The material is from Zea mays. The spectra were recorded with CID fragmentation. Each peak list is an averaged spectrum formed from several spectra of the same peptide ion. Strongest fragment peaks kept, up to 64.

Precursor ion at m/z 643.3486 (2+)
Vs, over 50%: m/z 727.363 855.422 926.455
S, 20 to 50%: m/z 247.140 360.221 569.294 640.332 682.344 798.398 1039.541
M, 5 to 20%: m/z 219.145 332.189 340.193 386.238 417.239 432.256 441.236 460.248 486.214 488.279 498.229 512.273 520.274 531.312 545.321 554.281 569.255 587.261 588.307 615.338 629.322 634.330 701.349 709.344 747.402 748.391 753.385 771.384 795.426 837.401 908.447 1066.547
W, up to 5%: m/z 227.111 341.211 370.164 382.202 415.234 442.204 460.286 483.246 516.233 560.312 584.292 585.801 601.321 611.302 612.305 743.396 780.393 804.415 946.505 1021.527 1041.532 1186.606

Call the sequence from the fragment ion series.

The uncharged mass of the precursor at m/z 643.3486 (2+) is 1284.683 Da.

y series, reading in from the C-terminus, initial value water plus a proton (19.018):
y2 227.111: +208.093 = possibly A + H (order not shown)
y3 340.193: +113.082 = L/I
y4 441.236: +101.043 = T
y5 512.273: +71.037 = A
y6 569.294: +57.021 = G
y7 640.332: +71.038 = A
y8 727.363: +87.031 = S
y9 798.398: +71.035 = A
y10 855.422: +57.024 = G
y11 926.455: +71.033 = A
y12 1039.541: +113.086 = L/I
y13 1186.606: +147.065 = F
Subtracting the last y ion from MH+: 99.08 = V

b-ion series, N-terminus onward, starting at 1.007 (a proton):
b2 247.140: +246.133 = possibly F + V (order not shown)
b3 360.221: +113.081 = L/I
b? 488.279: +128.058 = possibly Q, or A + G (order not shown)

So far the sequence reads VFLAGASAGATL[208.093], with masses in place of the unread parts. Any L could be I.

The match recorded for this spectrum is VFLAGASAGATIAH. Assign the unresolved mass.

The gap of 208.093 is AH, calculated 208.096.
Total: 1284.683 Da calculated, 1284.683 Da from the precursor.

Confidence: confident
Peak annotations: 219.145 a(2), 227.111 y(2), 247.140 b(2), 332.189 internal FLA, 340.193 y(3), 360.221 b(3), 441.236 y(4), 460.286 a(5), 488.279 b(5), 512.273 y(5), 520.274 y(12)++, 569.294 y(6), 634.330 precursor-H2O++, 640.332 y(7), 709.344 y(8)-H2O, 727.363 y(8), 780.393 y(9)-H2O, 798.398 y(9), 837.401 y(10)-H2O, 855.422 y(10), 908.447 y(11)-H2O, 926.455 y(11), 1021.527 y(12)-H2O, 1039.541 y(12), 1186.606 y(13)